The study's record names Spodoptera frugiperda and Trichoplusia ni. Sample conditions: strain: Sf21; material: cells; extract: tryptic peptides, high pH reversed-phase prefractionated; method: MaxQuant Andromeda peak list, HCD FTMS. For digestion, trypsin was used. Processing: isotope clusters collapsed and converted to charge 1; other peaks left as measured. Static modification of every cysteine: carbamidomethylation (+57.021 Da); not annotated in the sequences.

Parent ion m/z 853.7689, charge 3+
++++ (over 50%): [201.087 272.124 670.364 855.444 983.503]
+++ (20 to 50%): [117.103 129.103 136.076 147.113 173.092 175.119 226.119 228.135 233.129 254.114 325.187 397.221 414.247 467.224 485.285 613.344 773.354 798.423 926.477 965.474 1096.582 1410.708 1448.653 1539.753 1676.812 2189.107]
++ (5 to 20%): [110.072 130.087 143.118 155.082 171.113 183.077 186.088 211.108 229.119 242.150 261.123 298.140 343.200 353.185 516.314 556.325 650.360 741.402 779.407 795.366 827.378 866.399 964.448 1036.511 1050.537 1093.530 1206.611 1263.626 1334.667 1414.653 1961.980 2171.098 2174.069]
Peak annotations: y1 (175.12), y4 (414.25), y5 (485.29), y6 (556.33), y7 (613.34), y8 (670.36), y9 (741.40), y10 (798.42), y11 (855.44), y12 (926.48), y13 (983.50), y14 (1096.58), y17 (1410.71), y18 (1539.75), y19 (1676.81), y22 (1961.98), y25 (2189.11), b2 (201.09), b3 (272.12), b13 (1206.61), b14 (1334.67), y4-NH3 (397.22), y25-H2O (2171.10), b2-H2O (183.08), b3-H2O (254.11), b4-H2O (353.19), b6-H2O (467.22), b22-NH3(2+) (965.47), a2 (173.09), internal-AV-CO (143.12), internal-AV (171.11), internal-GQ (186.09), internal-AVG (228.14), internal-AAV (242.15), internal-GLAT (343.20), imm(H) (110.07)
Call: EAAVGGLATLHEGQELGAGGAGGAAPAAR, probability 0.99
Chemical formula: C107H175N35O38 | Calculated mass: 2558.2837 Da | Bond coverage: 21 of 28 | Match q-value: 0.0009 | Precursor neutral mass: 2558.285 Da | Stretches of unproven order: E1-A2, G5-L7, A8-L10, P26-A28